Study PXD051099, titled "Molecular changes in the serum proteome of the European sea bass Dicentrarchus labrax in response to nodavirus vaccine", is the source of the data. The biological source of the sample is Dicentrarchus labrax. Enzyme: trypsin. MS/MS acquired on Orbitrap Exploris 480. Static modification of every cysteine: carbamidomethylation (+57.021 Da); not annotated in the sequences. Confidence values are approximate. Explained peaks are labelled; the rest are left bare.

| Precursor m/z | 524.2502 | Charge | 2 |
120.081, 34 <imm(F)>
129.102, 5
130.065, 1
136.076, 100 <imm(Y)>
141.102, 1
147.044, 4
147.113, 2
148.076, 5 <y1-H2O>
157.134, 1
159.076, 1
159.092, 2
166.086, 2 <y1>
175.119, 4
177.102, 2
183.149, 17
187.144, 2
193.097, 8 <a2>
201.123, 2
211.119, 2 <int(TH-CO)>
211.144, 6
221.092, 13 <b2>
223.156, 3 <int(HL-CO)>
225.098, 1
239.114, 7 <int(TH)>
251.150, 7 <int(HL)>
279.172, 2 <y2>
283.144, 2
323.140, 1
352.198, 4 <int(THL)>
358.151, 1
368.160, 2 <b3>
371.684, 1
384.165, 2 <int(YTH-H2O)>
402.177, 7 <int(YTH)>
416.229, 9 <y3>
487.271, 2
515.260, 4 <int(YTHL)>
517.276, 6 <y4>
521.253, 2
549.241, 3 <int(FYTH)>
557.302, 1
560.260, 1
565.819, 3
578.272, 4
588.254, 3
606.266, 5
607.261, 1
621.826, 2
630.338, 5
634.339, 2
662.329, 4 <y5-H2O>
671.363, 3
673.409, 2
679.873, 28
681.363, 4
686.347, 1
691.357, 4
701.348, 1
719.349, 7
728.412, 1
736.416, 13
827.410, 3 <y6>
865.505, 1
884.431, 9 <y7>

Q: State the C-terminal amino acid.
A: F, phenylalanine.

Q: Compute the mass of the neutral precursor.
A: 1046.486 Da, obtained as 2 × (m/z − 1.00728).

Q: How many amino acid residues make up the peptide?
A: 8 residues long.

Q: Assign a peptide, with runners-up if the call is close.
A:
1) YGFYTHLF: 99%